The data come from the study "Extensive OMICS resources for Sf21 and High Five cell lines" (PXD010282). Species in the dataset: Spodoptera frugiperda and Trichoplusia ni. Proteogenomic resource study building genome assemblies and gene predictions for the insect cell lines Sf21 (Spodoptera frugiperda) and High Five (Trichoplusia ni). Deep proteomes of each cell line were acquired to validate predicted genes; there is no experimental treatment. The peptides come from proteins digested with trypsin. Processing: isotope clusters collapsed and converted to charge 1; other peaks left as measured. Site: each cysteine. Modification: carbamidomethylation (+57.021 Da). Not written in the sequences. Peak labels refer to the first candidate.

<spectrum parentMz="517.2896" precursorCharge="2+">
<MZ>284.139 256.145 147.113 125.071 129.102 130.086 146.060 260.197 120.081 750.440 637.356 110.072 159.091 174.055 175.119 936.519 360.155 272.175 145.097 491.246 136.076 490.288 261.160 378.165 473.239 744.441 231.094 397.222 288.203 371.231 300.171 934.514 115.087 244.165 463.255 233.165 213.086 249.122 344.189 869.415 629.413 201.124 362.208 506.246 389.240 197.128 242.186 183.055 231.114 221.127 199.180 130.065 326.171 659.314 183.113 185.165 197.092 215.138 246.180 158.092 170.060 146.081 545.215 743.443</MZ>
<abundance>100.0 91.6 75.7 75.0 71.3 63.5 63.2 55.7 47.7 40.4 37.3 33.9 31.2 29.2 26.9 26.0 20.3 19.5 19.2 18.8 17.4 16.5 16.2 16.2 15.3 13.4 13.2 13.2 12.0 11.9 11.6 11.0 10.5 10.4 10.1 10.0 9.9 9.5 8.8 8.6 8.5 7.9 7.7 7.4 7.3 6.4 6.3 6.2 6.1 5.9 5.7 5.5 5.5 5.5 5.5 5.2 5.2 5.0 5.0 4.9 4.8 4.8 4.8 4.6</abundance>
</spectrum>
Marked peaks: 147.113 = y_1 +K; 260.197 = y_2 +I; 389.240 = y_3 +E; 490.288 = y_4 +T; 637.356 = y_5 +F; 750.440 = y_6 +I; 936.519 = y_7 +W; 284.139 = b_2 +PW; 397.222 = b_3 +I; 129.102 = y_1-H2O; 130.086 = y_1-NH3; 242.186 = y_2-H2O; 371.231 = y_3-H2O; 256.145 = a_2; 221.127 = int. FT-CO; 231.114 = int. FT-H2O; 233.165 = int. IF-CO; 249.122 = int. FT; 261.160 = int. IF; 272.175 = int. WI-CO; 300.171 = int. WI; 360.155 = int. FTE-H2O; 362.208 = int. IFT; 378.165 = int. FTE; 120.081 = Imm-F; 159.091 = Imm-W
First choice: PWIFTEIK (99%)
Elemental formula: C52H76N10O12; Calculated monoisotopic mass: 1032.5644 Da; Backbone bonds with an ion: 7 of 7; Neutral mass: 1032.565 Da; Order not shown by the fragments: none